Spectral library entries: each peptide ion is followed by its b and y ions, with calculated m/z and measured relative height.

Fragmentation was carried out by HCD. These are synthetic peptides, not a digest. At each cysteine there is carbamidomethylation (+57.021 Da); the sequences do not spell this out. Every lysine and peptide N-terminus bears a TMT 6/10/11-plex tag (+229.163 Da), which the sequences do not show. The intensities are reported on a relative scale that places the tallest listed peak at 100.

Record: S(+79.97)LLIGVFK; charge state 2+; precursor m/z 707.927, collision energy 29
679.434[100.0] <y4>, 736.421[59.0] <b4>,
792.518[43.0] <y5>, 523.344[37.0] <y2>,
397.169[36.0] <b1>, 623.337[36.0] <b3>,
1018.686[26.0] <y7>, 905.602[25.0] <y6>,
376.276[24.0] <y1>, 892.511[18.0] <b6>,
622.413[14.0] <y3>, 510.253[7.0] <b2>,
1039.579[7.0] <b7>

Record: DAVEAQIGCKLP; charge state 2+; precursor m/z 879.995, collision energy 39
345.197[100.0] <b1>, 416.234[96.0] <b2>,
644.345[79.0] <b4>, 515.303[66.0] <b3>,
843.441[65.0] <b6>, 715.382[49.0] <b5>,
765.921[49.0] <b10++>, 803.465[28.0] <y5>,
822.463[21.0] <b11++>, 956.525[21.0] <b7>,
916.549[12.0] <y6>, 586.413[10.0] <y3>,
1013.547[10.0] <b8>, 746.443[8.0] <y4>,
1115.644[8.0] <y8>, 1173.577[8.0] <b9>,
1044.607[4.0] <y7>, 1244.687[4.0] <y9>,
1414.793[3.0] <y11>, 116.071[2.0] <y1>,
1343.755[2.0] <y10>

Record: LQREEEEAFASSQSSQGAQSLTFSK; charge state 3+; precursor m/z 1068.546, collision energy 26
1047.500[100.0] <b17++>, 711.424[65.0] <y4>,
1018.990[65.0] <b16++>, 1167.657[48.0] <y9>,
911.540[47.0] <y6>, 376.276[43.0] <y1>,
463.308[41.0] <y2>, 610.376[41.0] <y3>,
867.928[40.0] <b13++>, 1083.019[40.0] <b18++>,
1147.048[38.0] <b19++>, 824.508[30.0] <y5>,
954.960[30.0] <b15++>, 716.867[29.0] <b10++>,
1297.630[28.0] <b22++>, 1190.564[25.0] <b20++>,
1039.599[23.0] <y7>, 607.814[21.0] <b8++>,
760.383[18.0] <b11++>, 1014.542[18.0] <b6>,
803.899[17.0] <b12++>, 1247.106[15.0] <b21++>,
343.254[12.0] <b1>, 681.349[12.0] <b9++>

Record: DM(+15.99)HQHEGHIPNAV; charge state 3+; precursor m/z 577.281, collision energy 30
609.270[100.0] <b8++>, 665.812[67.0] <b9++>,
400.219[42.0] <y4>, 345.197[9.0] <b1>,
771.359[9.0] <b11++>, 619.805[8.0] <y11++>,
379.179[7.0] <b4++>, 512.229[6.0] <b6++>,
189.123[5.0] <y2>, 540.740[5.0] <b7++>,
806.878[5.0] <b12++>, 303.166[4.0] <y3>,
693.323[4.0] <y12++>, 894.409[4.0] <b5>,
118.086[3.0] <y1>, 757.350[3.0] <b4>

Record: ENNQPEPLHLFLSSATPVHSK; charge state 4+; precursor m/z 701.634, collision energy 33
701.898[100.0] <y11++>, 300.687[17.5] <y3++>,
463.308[17.5] <y2>, 600.367[14.4] <y3>,
644.828[12.4] <b9++>, 715.357[12.4] <b4>,
398.748[10.3] <y5++>, 796.488[10.3] <y5>,
941.453[8.2] <b6>, 376.276[7.2] <y1>,
774.904[7.2] <b11++>, 758.440[5.2] <y12++>,
831.446[5.2] <b12++>, 1151.589[5.2] <b8>,
628.364[4.1] <y10++>, 551.649[3.1] <y13+++>,
571.822[3.1] <y9++>, 621.695[3.1] <y15+++>,
826.970[3.1] <y13++>, 1004.521[3.1] <b16++>,
449.271[2.1] <y6++>, 528.306[2.1] <y8++>,
587.299[2.1] <b3>, 699.435[2.1] <y4>,
874.962[2.1] <b13++>, 897.536[2.1] <y6>,
932.038[2.1] <y15++>, 953.997[2.1] <b15++>,
350.221[1.0] <y4++>, 918.478[1.0] <b14++>,
1102.581[1.0] <b18++>, 1142.637[1.0] <y9>

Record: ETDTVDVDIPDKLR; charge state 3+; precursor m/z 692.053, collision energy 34
485.816[100.0] <y6++>, 592.864[28.1] <y8++>,
323.234[18.8] <y3++>, 890.430[18.8] <b6>,
1104.526[18.8] <b8>, 429.274[9.4] <y5++>,
575.287[9.4] <b3>, 857.541[9.4] <y5>,
175.119[6.2] <y1>, 676.335[6.2] <b4>,
750.435[6.2] <y11++>, 359.213[3.1] <b1>,
775.404[3.1] <b5>, 858.472[3.1] <y13++>

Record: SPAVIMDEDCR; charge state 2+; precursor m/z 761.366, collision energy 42
335.150[100.0] <y2>, 317.202[29.0] <b1>,
584.361[25.0] <b4>, 485.292[19.0] <b3>,
175.119[18.0] <y1>, 579.219[16.0] <y4>,
697.445[9.0] <b5>, 1205.529[7.0] <y10>,
450.177[5.0] <y3>, 943.512[4.0] <b7>,
825.287[3.0] <y6>, 938.371[3.0] <y7>,
1037.439[3.0] <y8>, 694.246[2.0] <y5>,
828.485[2.0] <b6>, 414.255[1.0] <b2>,
1108.476[1.0] <y9>, 1187.582[1.0] <b9>